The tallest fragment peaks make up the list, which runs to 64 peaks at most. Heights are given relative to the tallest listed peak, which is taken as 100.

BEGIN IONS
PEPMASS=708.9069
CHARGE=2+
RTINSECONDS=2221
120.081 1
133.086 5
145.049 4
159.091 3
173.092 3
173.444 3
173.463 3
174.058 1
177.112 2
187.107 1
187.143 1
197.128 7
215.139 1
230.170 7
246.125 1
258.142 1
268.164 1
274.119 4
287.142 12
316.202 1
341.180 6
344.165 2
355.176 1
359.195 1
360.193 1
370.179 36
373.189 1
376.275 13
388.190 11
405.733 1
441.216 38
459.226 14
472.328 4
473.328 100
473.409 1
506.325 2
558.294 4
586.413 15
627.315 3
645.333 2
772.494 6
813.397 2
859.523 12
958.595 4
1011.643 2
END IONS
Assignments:
  473.328 y2
  441.216 b4-18
  370.179 b3-18
  586.413 y3
  459.226 b4
  376.275 y1
  287.142 b2
  859.523 y5
  388.190 b3
  230.170 intact tag
  197.128 internal-IT-18
  772.494 y4
  558.294 b5
  958.595 y6
  274.119 internal-SW
  627.315 b6-18
  159.091 imm(W)
  173.092 internal-TA
  645.333 b6
  813.397 b7-18
  187.143 internal-IT-28
  246.125 internal-SW-28
  355.176 internal-VSW-18
  174.058 b1
  360.193 a3
  215.139 internal-IT
  187.107 internal-VS
  258.142 internal-AVS
  359.195 internal-TAVS
  373.189 internal-VSW
Putative peptide: [Acetyl]-MITAVSWIPK[TMT6plex] 99%
Modifications: acetylation on the N-terminus and a TMT 6/10/11-plex tag on K10; Monoisotopic mass: 1415.8049 Da; Error: -4.0 ppm; Explained intensity: 89%; Bond coverage: 9 of 9; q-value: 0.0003; Neutral mass: 1415.799 Da

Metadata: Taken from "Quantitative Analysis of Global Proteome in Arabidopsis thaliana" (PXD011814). The sample derives from Arabidopsis thaliana. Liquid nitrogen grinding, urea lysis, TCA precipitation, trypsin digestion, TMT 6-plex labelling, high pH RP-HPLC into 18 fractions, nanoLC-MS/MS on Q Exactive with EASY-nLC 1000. Sample details: material: seedling. Enzyme used for proteolysis: trypsin. Data were collected with HCD fragmentation on Q Exactive.